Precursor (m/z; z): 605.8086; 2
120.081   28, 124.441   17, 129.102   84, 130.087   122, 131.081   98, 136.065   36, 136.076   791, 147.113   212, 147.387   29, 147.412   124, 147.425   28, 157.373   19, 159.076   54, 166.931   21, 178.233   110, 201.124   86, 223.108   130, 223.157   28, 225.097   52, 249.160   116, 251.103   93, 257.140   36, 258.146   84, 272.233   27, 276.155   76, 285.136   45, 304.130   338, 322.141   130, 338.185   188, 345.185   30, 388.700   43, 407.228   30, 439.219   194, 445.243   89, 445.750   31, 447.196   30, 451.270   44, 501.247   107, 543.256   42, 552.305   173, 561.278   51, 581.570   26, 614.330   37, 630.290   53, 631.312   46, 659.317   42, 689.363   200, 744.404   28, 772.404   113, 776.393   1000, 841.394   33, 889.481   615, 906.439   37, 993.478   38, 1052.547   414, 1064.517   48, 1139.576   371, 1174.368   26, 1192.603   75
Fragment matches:
y1-H2O+	129.102
y1-NH3+	130.087
a2+	131.081
imm Y	136.076
y1+	147.113
b2+	159.076
int(LS)	201.124
int(SY-CO)	223.108
int(SH)	225.097
int(SY)	251.103
y2-H2O+	258.146
y2+	276.155
b3-H2O+	304.130
b3+	322.141
int(LSH)	338.185
y5++	345.185
y6++	388.700
y3+	439.219
y7++	445.243
int(LSHL)	451.270
int(YLSH)	501.247
int(HLYE)	543.256
y4+	552.305
y9-H2O++	561.278
b6+	659.317
y5+	689.363
a7+	744.404
b7+	772.404
y6+	776.393
y7+	889.481
y8+	1052.547
b9+	1064.517
y9+	1139.576
Proposed sequence: ASYLSHLYEK - firm
Mods: none; Calculated monoisotopic mass: 1209.6030 Da; Precursor mass error: -0.3 ppm; Share of listed intensity explained: 85%; Source protein: Zinc finger protein 277 (LOC113497328, A0A7E5VWC7); Protein's organism: Trichoplusia ni; Stretches of unproven order: none

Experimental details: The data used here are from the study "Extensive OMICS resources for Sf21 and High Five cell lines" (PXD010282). Organisms in this study: Spodoptera frugiperda and Trichoplusia ni. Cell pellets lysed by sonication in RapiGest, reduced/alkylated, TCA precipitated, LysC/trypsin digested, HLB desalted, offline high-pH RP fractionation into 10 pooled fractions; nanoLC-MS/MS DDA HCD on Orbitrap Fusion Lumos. Sample details: strain: High Five; material: cells; extract: tryptic peptides, high pH reversed-phase prefractionated; method: MaxQuant Andromeda peak list, HCD FTMS. The protein sample was treated with trypsin for digestion. Charge deconvolution was applied to those fragments whose charge was readable.